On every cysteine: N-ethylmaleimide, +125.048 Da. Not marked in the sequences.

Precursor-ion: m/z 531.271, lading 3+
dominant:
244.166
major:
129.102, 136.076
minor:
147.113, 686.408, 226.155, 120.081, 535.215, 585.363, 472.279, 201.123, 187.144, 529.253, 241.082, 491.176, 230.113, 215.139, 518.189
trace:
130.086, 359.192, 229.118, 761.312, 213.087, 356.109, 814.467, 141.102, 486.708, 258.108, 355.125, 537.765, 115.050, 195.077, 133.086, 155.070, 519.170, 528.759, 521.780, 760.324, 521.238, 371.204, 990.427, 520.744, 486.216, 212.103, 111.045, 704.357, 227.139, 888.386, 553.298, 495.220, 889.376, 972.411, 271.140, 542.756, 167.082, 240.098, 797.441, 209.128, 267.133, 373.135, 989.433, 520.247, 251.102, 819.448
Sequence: QEDYK(gg)QTIIDPK, confident, 99%
Modifications: a diglycine remnant of ubiquitin on K5
Molecular formula: C69H110N18O25
Bonds covered: 9 of 11
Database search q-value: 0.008
Source protein: Protein pat-12 (pat-12, Q95QA6)
Protein positions: 84-95
Observed mass: 1590.791 Da
Order taken from the database: Q1-E2, Y4-K5
Ion assignments:
129.102 y1-H2O
130.086 y1-NH3
136.076 immonium Y
147.113 y1
187.144 int. TI-CO
201.123 int. ID-CO
213.087 int. DP
215.139 int. TI
226.155 y2-H2O
227.139 y2-NH3
229.118 int. ID
230.113 a2
240.098 b2-H2O
241.082 b2-NH3
244.166 y2
258.108 b2
355.125 b3-H2O
356.109 b3-NH3
359.192 y3
371.204 int. K(gg)Q
373.135 b3
472.279 y4
495.220 b7-H2O(2+)
518.189 b4-H2O
519.170 b4-NH3
521.238 int. DYK(gg)
585.363 y5
686.408 y6
760.324 b5-H2O
761.312 b5-NH3
797.441 y7-NH3
814.467 y7
888.386 b6-H2O
889.376 b6-NH3
989.433 b7-H2O

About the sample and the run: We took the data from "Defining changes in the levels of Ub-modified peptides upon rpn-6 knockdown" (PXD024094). Source species: Caenorhabditis elegans. Recorded for this sample: material: whole worms; genotype: wild type; time: day 5 of adulthood; extract: diGly (K-ε-GG) peptide enrichment; treatment: rpn-6 RNAi. Protease used: trypsin. Instrument: Q Exactive HF; fragmentation: HCD.